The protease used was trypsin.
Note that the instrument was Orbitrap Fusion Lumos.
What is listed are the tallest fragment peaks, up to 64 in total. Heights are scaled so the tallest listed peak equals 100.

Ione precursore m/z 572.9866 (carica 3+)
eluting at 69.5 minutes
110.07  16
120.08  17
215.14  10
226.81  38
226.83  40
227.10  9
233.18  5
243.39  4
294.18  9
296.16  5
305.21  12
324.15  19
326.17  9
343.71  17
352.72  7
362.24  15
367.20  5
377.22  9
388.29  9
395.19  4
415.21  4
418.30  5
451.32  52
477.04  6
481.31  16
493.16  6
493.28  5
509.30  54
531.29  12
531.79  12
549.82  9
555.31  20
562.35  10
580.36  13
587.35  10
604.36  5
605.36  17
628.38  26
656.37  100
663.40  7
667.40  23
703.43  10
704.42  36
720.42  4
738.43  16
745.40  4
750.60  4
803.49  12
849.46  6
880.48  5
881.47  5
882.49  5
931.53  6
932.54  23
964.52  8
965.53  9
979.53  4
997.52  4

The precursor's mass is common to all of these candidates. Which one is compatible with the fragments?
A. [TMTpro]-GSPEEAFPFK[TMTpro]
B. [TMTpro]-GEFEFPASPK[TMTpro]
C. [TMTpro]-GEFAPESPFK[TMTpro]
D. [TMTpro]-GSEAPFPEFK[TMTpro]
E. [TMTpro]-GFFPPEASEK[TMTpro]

E ([TMTpro]-GFFPPEASEK[TMTpro]).

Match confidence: near certain
Interpreted peaks: 120.08 = imm F, 227.10 = internal-PE, 305.21 = intact tag, 324.15 = internal-PPE, 362.24 = b1, 395.19 = internal-PPEA, 451.32 = y1, 481.31 = a2, 509.30 = b2, 531.29 = y7^2, 531.79 = y7^2 M+1, 562.35 = y2-18, 580.36 = y2, 628.38 = a3, 656.37 = b3, 667.40 = y3, 720.42 = y4-18, 738.43 = y4, 849.46 = y5-18, 964.52 = y6, 965.53 = y6 M+1, 979.53 = b6